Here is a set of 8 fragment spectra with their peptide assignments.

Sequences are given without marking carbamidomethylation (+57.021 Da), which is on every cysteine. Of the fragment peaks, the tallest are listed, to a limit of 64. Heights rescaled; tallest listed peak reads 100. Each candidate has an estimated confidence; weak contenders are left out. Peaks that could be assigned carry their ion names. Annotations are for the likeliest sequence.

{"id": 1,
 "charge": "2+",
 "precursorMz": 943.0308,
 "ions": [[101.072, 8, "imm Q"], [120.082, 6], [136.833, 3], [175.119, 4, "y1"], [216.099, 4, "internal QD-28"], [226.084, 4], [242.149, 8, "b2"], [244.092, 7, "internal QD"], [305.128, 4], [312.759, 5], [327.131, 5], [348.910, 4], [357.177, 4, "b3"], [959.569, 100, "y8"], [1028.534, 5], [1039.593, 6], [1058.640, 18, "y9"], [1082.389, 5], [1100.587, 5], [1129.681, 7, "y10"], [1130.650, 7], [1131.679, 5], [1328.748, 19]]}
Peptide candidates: {"IQDTVAQAVPGLLQYIR": "strong, 90%"}
PTMs: none; Calculated monoisotopic mass: 1884.0469 Da; Precursor mass error: +0.1 ppm; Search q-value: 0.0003; Source protein: Importin beta-1 subunit, putative (Tb10.70.4720, Q38BV5)

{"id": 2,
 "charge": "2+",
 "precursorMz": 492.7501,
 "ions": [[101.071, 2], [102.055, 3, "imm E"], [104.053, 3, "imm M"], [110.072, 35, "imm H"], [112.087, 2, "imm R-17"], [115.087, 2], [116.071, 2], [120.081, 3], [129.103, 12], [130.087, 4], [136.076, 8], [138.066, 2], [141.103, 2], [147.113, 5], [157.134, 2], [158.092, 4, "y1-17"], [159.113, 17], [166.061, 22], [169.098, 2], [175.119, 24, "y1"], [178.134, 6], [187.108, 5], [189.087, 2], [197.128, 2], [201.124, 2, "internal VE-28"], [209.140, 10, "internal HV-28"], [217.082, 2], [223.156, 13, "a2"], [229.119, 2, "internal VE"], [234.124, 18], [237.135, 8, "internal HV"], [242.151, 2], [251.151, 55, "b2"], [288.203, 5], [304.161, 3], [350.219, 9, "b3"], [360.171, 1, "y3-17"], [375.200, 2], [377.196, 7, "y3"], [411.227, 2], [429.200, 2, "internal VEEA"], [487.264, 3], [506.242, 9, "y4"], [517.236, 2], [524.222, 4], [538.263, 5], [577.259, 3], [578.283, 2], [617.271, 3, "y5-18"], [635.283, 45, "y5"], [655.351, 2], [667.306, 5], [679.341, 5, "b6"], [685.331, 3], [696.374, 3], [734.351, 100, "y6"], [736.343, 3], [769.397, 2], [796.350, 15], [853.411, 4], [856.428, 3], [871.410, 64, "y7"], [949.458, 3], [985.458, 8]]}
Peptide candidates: {"LHVEEAMR": "very strong, 99%"}
PTMs: none; Calculated monoisotopic mass: 983.4859 Da; Precursor mass error: -0.2 ppm; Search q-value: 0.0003; Source protein: Valosin-containing protein homolog (Tb10.70.1190, Q38B27)

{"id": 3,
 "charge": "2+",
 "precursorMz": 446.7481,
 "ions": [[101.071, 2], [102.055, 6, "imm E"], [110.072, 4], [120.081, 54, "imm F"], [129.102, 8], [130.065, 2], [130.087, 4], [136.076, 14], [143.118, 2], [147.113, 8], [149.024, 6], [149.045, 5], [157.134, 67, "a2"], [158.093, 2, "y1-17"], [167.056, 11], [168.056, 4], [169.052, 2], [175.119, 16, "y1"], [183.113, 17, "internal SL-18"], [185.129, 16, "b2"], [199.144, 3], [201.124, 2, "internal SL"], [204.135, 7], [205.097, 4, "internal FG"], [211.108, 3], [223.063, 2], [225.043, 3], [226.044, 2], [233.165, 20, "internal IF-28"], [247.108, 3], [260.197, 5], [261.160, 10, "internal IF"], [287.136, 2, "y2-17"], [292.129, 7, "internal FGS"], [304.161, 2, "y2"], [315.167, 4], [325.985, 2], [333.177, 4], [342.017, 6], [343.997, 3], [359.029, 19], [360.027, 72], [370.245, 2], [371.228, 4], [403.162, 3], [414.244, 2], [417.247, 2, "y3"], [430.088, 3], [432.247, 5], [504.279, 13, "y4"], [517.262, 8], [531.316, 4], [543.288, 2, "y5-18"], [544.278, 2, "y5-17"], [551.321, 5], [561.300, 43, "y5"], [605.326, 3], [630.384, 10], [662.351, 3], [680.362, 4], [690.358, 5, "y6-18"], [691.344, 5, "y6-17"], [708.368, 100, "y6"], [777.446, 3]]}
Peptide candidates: {"AIFGSLER": "very strong, 99%"}
PTMs: none; Calculated monoisotopic mass: 891.4814 Da; Precursor mass error: +0.3 ppm; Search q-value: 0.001; Source protein: threonine--tRNA ligase (Tb05.28F8.150, Q57W54)

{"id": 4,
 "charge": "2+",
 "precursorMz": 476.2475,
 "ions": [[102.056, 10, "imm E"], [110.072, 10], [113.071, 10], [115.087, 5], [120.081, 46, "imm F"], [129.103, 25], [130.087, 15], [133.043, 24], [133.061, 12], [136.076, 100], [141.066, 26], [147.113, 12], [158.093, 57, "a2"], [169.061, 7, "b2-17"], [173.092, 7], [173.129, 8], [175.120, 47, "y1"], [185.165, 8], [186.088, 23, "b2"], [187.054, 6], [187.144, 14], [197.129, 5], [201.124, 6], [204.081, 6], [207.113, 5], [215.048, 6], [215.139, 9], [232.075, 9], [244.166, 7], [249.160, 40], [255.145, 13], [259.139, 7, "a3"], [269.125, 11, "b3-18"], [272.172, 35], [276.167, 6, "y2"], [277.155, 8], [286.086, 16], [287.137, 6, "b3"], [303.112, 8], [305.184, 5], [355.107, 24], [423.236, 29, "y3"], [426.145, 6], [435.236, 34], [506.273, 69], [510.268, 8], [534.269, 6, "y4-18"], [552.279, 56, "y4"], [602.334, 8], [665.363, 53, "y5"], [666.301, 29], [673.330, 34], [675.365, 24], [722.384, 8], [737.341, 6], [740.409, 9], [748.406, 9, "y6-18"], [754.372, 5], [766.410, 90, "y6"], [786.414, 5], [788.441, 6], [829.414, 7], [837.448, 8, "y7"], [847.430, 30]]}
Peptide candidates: {"NATLEFTR": "very strong, 99%"}
PTMs: none; Calculated monoisotopic mass: 950.4821 Da; Precursor mass error: -1.8 ppm; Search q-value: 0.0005; Source protein: Probable calcium-transporting ATPase (TBA1, P35315)

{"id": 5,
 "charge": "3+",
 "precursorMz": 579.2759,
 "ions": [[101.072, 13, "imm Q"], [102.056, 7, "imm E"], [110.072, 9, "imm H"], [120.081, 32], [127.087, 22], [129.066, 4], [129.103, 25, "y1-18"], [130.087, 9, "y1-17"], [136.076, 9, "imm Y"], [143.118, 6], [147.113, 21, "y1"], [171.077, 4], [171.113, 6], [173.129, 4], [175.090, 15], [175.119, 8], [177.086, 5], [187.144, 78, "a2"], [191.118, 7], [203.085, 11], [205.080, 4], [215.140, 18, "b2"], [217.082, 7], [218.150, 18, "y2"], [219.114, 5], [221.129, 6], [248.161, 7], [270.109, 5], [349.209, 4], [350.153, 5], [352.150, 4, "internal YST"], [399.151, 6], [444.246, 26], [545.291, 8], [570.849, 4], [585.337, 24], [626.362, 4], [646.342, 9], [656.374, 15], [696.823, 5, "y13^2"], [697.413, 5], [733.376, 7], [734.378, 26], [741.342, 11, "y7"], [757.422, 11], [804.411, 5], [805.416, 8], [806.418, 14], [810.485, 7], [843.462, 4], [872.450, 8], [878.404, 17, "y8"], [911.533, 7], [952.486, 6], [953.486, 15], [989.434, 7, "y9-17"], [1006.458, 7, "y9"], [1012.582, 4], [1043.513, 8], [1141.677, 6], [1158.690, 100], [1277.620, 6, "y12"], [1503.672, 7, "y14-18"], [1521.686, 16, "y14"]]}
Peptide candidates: {"TLEDATVQHYSTGDAK": "very strong, 99%"}
PTMs: none; Calculated monoisotopic mass: 1734.8061 Da; Precursor mass error: -0.1 ppm; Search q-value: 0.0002; Source protein: NOT1 (Tb10.70.6450, Q38C90)

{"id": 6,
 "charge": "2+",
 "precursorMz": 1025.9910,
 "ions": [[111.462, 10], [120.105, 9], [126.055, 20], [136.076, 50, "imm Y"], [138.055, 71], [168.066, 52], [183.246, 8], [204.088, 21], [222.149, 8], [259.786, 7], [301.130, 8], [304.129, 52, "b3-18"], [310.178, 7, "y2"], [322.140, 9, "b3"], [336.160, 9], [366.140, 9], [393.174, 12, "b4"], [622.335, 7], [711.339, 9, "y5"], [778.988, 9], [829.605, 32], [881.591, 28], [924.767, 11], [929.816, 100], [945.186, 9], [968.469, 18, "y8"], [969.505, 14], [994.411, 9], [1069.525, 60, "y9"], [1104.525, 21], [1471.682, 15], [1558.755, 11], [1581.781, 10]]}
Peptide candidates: {"GTYATSTSNVTGTVTYHYK": "strong, 90%"}
PTMs: none; Calculated monoisotopic mass: 2049.9643 Da; Precursor mass error: +1.5 ppm; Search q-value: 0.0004; Source protein: Voltage-dependent anion-selective channel (25N14.5, Q586M2)

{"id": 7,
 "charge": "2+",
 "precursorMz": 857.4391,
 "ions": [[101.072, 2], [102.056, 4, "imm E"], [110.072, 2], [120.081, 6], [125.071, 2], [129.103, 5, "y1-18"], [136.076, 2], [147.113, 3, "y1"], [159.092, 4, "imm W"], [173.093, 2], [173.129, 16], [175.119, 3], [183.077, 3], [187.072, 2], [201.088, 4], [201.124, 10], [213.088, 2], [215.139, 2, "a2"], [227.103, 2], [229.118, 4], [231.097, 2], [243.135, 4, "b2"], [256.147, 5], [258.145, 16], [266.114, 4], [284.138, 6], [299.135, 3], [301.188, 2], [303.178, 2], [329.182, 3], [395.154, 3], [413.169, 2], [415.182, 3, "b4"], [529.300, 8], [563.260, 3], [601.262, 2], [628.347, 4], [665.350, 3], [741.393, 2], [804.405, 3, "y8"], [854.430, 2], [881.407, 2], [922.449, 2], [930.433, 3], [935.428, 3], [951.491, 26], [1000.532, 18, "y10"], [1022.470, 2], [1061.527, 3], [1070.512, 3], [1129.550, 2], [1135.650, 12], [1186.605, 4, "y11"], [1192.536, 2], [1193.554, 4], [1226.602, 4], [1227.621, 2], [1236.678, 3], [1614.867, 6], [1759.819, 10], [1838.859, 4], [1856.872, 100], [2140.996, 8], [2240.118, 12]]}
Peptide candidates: {"IEGDLWPVGATAIEDK": "strong, 90%"}
PTMs: none; Calculated monoisotopic mass: 1712.8621 Da; Precursor mass error: +0.9 ppm; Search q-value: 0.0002; Source protein: Phospholipid-transporting ATPase (Tb11.02.0850, Q386H6)

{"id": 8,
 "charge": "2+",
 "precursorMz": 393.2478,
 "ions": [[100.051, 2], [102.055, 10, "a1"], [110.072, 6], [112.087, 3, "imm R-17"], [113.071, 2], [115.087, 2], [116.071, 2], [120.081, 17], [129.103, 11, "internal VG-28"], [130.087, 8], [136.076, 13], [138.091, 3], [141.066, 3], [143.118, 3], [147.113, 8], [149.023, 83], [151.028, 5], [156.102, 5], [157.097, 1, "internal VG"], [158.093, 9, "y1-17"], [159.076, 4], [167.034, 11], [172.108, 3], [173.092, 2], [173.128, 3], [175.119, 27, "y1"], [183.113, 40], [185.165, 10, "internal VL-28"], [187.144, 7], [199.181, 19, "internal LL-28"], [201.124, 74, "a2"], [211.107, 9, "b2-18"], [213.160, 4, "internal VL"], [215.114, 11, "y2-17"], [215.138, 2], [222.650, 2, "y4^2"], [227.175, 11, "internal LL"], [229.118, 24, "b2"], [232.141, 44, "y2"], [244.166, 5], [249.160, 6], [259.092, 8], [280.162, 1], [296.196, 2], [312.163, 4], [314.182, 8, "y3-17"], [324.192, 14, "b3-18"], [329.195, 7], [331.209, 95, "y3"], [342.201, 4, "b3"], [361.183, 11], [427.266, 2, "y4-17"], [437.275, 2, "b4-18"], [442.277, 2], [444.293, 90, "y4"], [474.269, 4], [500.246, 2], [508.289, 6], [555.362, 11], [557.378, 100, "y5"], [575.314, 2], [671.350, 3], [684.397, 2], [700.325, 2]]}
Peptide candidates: {"EVLLVGR": "very strong, 99%"}
PTMs: none; Calculated monoisotopic mass: 784.4807 Da; Precursor mass error: +0.5 ppm; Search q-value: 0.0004; Source protein: Elongation initiation factor 2 alpha subunit, putative (Tb03.27C5.290, Q57ZM2)

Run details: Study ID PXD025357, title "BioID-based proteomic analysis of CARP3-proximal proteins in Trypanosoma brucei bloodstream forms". Sample source (organism): Trypanosoma brucei. Digestion protease: trypsin. Data were collected on Q Exactive. Fragment peaks have been charge-reduced to 1+ wherever their charge could be determined.